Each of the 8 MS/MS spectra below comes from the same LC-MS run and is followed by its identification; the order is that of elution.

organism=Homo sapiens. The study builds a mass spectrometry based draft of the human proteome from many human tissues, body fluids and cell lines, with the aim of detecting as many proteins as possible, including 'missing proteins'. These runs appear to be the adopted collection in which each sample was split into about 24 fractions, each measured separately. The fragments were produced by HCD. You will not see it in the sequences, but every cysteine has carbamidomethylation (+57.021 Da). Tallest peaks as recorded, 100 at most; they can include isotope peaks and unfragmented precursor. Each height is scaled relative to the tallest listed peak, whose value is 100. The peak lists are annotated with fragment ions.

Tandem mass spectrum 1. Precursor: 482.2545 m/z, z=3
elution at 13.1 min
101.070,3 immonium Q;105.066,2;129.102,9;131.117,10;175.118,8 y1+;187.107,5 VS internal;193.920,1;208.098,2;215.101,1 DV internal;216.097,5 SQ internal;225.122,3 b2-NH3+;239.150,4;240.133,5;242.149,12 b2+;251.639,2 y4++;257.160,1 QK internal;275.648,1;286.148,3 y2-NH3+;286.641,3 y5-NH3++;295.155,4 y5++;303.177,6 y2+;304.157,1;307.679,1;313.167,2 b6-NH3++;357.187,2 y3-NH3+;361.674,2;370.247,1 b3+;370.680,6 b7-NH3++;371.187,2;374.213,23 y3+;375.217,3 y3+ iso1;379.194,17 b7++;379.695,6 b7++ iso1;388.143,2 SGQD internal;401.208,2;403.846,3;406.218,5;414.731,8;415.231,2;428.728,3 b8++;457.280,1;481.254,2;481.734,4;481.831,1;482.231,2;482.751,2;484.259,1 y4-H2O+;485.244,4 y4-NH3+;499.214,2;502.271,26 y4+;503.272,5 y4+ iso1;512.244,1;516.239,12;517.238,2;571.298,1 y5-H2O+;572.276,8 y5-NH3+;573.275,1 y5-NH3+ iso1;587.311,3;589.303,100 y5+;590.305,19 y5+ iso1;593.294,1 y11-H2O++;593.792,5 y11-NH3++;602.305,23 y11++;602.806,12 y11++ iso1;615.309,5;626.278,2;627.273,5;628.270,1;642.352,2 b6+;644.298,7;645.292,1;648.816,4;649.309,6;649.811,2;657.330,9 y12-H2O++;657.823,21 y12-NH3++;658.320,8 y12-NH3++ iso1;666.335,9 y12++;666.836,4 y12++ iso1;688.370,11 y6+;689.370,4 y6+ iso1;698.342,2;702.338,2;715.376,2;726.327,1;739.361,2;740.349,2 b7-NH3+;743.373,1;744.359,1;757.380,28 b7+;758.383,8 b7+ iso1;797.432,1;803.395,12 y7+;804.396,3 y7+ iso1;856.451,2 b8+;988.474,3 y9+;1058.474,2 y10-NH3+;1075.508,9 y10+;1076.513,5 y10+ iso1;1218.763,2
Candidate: LQKSGQDVSQAQR, secure
Chemical formula: C58H101N21O22
Theoretical neutral mass: 1443.7430 Da

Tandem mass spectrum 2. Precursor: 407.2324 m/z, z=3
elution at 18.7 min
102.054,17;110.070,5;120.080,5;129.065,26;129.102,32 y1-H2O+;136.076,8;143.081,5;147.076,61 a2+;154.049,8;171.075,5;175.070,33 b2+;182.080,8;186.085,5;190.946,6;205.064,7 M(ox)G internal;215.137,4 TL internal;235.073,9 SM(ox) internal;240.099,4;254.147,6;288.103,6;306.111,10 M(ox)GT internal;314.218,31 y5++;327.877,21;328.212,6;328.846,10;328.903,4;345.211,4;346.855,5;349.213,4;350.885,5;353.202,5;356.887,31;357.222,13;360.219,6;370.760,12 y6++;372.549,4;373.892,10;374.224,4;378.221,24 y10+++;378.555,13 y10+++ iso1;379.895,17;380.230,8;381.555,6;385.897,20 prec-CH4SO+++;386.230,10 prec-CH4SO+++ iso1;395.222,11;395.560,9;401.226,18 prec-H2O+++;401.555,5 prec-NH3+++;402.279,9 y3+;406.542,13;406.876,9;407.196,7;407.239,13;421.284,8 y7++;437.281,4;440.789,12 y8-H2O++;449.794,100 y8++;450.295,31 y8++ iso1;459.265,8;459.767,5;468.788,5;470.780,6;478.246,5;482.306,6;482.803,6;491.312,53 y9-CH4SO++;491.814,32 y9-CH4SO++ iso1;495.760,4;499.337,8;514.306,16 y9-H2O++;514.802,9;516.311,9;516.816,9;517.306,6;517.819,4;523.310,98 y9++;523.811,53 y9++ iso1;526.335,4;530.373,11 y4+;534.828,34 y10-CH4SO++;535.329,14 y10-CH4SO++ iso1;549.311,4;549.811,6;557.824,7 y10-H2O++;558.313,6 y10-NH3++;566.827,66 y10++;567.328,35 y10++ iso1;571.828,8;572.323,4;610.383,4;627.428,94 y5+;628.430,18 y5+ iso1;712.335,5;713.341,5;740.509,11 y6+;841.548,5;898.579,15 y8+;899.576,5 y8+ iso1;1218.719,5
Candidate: SSM(ox)GTLPKRVK, secure
Chemical formula: C51H94N16O16S
Theoretical neutral mass: 1218.6754 Da
Protein: Hydroxymethylglutaryl-CoA lyase, mitochondrial (HMGCL, P35914)
Protein's organism: Homo sapiens

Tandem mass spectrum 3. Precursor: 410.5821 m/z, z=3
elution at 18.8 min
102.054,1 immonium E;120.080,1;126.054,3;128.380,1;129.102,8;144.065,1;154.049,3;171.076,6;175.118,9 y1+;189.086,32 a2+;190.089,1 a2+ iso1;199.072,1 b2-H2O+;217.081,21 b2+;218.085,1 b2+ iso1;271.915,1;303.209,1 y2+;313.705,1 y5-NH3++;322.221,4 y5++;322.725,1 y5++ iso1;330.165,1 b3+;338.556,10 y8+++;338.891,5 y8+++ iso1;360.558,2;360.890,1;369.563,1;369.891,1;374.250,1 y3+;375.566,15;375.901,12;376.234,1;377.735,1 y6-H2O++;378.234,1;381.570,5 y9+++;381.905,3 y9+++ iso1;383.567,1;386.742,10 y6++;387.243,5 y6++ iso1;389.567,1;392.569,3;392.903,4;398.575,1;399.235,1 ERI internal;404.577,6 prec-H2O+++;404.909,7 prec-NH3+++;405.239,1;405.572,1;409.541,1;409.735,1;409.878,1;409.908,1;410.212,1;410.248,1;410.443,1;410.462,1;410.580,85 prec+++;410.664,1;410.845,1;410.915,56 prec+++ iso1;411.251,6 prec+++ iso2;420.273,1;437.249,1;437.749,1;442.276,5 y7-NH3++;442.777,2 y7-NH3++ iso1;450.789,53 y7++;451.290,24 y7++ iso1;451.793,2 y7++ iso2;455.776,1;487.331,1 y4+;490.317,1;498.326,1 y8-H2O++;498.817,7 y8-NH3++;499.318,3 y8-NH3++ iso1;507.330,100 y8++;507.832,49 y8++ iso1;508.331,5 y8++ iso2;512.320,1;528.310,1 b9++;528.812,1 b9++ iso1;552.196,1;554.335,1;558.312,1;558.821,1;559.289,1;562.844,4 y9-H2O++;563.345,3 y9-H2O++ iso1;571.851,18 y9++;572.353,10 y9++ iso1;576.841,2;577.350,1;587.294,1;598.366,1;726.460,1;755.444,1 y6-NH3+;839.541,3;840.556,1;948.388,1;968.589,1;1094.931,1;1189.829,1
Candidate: SEIKERIAKR, secure
Chemical formula: C52H96N18O16
Theoretical neutral mass: 1228.7252 Da
Protein: Bridging integrator 2 (BIN2, Q9UBW5)
Protein's organism: Homo sapiens

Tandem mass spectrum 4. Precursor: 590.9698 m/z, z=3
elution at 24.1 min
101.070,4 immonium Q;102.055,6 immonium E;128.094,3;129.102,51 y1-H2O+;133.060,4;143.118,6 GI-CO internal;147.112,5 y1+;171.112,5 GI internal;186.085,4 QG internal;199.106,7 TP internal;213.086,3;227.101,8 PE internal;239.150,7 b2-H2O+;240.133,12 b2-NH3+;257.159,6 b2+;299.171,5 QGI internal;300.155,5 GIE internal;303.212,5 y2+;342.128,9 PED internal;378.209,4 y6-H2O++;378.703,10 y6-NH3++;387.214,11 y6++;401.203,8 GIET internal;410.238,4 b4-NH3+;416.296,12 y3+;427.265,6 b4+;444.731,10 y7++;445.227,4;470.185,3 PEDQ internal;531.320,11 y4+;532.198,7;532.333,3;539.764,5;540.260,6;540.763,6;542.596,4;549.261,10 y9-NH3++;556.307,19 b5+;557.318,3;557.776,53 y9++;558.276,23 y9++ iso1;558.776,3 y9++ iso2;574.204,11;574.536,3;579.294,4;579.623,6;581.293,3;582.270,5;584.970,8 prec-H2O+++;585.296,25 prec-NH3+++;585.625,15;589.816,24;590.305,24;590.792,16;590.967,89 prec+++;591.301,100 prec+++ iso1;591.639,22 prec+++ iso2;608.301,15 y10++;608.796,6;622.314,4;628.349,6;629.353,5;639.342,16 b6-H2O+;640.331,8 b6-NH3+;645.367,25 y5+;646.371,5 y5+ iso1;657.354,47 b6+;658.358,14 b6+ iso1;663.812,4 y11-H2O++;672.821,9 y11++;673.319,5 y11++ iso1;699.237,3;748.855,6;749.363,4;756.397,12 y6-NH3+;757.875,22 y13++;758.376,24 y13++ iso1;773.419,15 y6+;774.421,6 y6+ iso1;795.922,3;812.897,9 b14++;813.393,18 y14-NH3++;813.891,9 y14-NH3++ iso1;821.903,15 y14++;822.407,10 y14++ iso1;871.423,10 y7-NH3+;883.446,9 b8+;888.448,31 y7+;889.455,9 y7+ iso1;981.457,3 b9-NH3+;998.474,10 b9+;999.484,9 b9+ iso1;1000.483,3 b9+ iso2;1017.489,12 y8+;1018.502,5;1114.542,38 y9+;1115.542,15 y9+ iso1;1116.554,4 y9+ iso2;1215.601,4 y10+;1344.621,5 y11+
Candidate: KQGIETPEDQNDLRK, secure
Chemical formula: C73H123N23O28
Theoretical neutral mass: 1769.8908 Da
Protein: Splicing factor 1 (SF1, Q15637)
Protein's organism: Homo sapiens

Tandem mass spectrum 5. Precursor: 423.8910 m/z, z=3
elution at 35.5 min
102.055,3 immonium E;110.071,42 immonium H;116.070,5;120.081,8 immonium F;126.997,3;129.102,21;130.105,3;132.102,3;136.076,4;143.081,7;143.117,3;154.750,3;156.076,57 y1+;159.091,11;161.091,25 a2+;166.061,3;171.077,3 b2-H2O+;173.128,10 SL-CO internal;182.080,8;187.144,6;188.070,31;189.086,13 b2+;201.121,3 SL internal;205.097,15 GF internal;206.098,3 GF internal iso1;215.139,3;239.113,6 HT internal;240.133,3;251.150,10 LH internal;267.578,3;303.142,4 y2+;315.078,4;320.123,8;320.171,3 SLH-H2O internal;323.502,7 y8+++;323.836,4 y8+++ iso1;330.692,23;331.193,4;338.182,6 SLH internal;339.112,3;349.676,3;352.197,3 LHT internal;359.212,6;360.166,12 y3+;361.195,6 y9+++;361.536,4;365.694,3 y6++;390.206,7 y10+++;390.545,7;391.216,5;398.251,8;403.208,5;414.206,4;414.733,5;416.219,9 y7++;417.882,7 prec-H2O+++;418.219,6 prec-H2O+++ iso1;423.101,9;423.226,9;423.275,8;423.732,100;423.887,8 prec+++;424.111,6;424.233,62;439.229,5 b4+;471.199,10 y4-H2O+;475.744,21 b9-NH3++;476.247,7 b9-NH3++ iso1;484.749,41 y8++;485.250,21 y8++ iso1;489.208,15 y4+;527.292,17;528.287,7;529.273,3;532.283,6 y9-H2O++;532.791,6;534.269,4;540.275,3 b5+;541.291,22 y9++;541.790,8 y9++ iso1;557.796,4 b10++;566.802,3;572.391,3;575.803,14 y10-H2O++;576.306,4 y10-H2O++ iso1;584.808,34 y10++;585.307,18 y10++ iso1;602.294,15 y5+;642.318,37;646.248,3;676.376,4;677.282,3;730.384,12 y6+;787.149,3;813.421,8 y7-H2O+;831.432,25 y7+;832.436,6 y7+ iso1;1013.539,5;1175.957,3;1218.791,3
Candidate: TSLHTKLEGFH, secure
Chemical formula: C57H88N16O17
Theoretical neutral mass: 1268.6513 Da
Protein: Proteasome activator complex subunit 1 (PSME1, Q06323)
Protein's organism: Homo sapiens

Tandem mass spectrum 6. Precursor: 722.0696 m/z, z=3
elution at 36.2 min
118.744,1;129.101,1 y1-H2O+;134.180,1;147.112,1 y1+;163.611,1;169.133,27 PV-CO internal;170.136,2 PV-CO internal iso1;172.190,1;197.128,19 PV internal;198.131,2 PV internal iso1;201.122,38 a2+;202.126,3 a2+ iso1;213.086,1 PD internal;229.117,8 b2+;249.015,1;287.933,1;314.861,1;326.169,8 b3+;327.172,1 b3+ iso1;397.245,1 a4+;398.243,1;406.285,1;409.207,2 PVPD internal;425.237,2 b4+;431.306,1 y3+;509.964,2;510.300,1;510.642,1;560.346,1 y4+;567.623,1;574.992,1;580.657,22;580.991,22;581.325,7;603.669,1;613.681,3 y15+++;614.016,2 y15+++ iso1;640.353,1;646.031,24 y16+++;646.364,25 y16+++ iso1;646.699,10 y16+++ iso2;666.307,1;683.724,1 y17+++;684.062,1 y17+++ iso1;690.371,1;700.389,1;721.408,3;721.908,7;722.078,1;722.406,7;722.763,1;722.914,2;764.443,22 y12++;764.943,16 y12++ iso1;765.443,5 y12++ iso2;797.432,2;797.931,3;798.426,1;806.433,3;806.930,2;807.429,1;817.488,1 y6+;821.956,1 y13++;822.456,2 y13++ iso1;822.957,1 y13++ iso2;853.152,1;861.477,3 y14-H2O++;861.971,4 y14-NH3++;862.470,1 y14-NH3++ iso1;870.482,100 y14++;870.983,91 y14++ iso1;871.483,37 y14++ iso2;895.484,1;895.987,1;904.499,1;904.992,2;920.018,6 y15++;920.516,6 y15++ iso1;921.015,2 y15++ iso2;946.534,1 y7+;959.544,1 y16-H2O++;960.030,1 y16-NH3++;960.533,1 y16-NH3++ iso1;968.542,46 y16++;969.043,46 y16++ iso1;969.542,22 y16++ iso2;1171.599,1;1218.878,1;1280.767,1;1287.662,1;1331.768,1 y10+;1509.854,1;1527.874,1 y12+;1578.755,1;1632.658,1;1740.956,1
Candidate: DIPVPDPVKEKEKEERKK, probable
Chemical formula: C95H162N26O31
Theoretical neutral mass: 2163.1899 Da
Protein: Proteasome activator complex subunit 1 (PSME1, Q06323)
Protein's organism: Homo sapiens

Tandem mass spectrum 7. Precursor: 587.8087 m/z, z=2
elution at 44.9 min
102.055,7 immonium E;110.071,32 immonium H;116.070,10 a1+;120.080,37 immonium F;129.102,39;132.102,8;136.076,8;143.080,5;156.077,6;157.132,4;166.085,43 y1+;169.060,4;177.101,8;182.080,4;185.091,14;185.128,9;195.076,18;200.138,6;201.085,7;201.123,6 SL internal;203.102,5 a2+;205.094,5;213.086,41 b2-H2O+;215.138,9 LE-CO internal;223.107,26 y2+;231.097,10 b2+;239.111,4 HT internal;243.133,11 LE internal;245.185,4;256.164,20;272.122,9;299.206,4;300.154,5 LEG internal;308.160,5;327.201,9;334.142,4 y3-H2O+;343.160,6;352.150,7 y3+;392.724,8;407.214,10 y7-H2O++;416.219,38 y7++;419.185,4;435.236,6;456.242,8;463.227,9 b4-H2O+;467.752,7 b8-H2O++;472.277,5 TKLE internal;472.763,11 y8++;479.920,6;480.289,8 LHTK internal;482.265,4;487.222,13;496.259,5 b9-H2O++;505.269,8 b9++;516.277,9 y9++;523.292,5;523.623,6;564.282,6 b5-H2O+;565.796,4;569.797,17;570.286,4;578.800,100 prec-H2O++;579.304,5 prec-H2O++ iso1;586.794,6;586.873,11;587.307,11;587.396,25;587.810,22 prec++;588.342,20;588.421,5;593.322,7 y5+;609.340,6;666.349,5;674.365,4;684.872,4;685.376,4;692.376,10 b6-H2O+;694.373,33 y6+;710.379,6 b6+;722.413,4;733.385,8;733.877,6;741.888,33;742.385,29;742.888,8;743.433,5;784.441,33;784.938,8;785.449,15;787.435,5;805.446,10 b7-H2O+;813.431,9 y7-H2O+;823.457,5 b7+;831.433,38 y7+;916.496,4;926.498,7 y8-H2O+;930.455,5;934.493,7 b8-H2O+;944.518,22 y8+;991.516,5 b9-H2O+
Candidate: (ac)-TSLHTKLEGF, secure
Chemical formula: C53H83N13O17
Theoretical neutral mass: 1173.6030 Da
Protein: Proteasome activator complex subunit 1 (PSME1, Q06323)
Protein's organism: Homo sapiens

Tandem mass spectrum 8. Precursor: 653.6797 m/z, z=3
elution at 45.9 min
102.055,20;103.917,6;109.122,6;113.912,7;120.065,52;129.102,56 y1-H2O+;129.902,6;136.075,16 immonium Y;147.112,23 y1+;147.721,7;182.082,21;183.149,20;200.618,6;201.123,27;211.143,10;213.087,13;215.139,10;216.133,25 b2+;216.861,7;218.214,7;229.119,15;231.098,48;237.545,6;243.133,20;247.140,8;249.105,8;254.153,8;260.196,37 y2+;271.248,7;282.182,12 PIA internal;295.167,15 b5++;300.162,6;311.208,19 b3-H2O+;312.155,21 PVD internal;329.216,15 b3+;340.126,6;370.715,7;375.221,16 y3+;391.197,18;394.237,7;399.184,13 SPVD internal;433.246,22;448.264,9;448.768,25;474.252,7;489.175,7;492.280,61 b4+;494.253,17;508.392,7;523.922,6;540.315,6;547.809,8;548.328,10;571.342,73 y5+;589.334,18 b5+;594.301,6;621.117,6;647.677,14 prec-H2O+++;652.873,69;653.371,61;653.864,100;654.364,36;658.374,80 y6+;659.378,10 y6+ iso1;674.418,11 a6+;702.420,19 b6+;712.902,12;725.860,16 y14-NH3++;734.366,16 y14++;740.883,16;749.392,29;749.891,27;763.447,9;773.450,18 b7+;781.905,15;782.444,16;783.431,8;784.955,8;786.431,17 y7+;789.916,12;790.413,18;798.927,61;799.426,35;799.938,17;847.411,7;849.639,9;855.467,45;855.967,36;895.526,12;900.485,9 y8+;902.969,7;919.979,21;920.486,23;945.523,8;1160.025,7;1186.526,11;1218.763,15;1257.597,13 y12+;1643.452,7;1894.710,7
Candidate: SKLYPIAN(deam)GNNQSPVDIK, probable; else SKLYPIANGN(deam)NQSPVDIK, outside chance
The peaks do not settle the modification site.
Chemical formula: C86H139N23O29
Theoretical neutral mass: 1958.0109 Da
Protein: Carbonic anhydrase 1 (CA1, P00915)
Protein's organism: Homo sapiens